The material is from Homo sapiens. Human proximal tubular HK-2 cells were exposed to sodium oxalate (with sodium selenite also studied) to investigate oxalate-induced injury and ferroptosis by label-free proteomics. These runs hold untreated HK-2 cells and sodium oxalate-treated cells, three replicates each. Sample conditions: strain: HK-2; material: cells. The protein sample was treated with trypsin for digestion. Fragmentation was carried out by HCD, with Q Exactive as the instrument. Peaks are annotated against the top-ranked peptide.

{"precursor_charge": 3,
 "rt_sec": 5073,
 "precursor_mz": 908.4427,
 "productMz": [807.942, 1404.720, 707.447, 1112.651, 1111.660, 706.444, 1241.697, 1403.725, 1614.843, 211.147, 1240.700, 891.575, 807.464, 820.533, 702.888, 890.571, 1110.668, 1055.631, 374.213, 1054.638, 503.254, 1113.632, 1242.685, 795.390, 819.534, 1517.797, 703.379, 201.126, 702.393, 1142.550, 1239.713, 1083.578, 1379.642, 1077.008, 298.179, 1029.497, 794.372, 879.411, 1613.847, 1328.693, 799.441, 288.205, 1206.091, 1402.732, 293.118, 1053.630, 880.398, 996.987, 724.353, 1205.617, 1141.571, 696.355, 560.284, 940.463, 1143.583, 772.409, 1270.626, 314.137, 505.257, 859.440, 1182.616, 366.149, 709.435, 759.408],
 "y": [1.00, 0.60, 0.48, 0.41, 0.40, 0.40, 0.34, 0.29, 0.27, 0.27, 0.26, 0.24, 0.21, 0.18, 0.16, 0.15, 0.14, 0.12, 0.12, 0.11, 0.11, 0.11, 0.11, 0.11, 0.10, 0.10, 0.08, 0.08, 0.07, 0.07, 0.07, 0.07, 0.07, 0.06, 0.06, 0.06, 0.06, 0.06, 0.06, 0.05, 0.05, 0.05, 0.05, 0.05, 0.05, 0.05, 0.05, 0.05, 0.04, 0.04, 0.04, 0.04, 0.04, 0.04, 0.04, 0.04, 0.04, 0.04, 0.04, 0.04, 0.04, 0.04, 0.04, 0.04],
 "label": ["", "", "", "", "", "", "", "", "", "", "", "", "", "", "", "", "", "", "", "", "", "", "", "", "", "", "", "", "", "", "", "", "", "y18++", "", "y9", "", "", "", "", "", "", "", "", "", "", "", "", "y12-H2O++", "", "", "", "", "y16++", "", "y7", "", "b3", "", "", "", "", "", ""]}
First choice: SPEEQC[Carbamidomethyl]LDVVTHWIQEGEEGRPK - low, 60%
Measured neutral mass: 2722.306 Da